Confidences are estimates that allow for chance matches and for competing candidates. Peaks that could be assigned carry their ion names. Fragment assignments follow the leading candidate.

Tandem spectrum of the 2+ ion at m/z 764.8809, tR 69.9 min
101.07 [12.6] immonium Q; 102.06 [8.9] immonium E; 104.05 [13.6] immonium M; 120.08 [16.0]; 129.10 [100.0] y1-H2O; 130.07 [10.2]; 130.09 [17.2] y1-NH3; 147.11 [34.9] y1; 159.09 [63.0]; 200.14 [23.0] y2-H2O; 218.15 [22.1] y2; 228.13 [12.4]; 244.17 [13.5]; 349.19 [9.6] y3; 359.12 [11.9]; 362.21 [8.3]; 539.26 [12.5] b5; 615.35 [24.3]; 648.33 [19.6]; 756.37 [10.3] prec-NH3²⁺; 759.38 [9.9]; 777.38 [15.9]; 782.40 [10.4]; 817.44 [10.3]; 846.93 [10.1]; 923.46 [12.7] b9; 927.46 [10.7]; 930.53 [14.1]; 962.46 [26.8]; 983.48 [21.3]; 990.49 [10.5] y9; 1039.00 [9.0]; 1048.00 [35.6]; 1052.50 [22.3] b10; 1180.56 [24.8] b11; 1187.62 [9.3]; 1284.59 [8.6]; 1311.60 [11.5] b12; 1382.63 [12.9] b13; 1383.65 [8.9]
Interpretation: DN[Ammonia-loss]GIRPSSLEQMAK, unlikely, 35% / something unlisted, likely, 65%

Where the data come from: The sample material stems from Mus musculus. The sample: genotype: wild type; health: healthy. Proteins were subjected to digestion with trypsin. MS/MS on Q Exactive HF-X, fragmentation by HCD.